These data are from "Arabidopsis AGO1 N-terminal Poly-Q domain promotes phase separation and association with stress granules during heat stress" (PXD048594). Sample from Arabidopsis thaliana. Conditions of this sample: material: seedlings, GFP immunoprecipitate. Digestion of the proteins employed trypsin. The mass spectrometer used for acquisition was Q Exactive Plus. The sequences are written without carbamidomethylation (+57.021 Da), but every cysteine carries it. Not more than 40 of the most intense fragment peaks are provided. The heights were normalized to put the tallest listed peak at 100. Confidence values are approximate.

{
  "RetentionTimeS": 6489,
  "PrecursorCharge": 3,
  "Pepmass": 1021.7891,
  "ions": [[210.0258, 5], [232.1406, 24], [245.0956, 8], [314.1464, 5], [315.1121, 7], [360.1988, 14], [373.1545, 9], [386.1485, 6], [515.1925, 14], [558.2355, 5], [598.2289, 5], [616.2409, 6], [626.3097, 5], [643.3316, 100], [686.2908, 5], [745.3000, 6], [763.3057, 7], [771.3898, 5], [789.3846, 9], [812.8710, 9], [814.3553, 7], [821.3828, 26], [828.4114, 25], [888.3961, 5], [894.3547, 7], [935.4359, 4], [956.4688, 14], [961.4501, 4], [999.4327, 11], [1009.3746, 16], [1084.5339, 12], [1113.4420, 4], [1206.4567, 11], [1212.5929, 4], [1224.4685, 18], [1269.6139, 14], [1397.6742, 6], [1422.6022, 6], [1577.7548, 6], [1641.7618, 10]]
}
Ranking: {"VVPGCAETFMDSQPM[+15.9949]QGQQQGQPWQGR": "90%"}
PTMs: oxidation on M15
Molecular formula: C128H195N39O43S3
Precursor error: +0.7 ppm
Matched intensity: 77%
Bond coverage: 12 of 26
Order not shown by the fragments: V1-F9, M10-Q13, P14-M15, P23-W24, G26-R27
Interpreted peaks:
m/z 232.1406: y2
m/z 245.0956: internal-PM[+15.9949]
m/z 314.1464: internal-QGQ
m/z 315.1121: internal-PGC
m/z 360.1988: y3
m/z 373.1545: internal-QPM[+15.9949]
m/z 386.1485: internal-PGCA
m/z 515.1925: internal-PGCAE
m/z 558.2355: internal-PM[+15.9949]QGQ
m/z 616.2409: internal-PGCAET
m/z 626.3097: y5-NH3
m/z 643.3316: y5
m/z 686.2908: internal-PM[+15.9949]QGQQ
m/z 771.3898: y6
m/z 789.3846: y14-CH4SO^2+
m/z 812.8710: y14-NH3^2+
m/z 821.3828: y14^2+
m/z 828.4114: y7
m/z 956.4688: y8
m/z 961.4501: b9
m/z 1084.5339: y9
m/z 1212.5929: y10
m/z 1269.6139: y11
m/z 1397.6742: y12
m/z 1422.6022: b13
m/z 1577.7548: y14-CH4SO
m/z 1641.7618: y14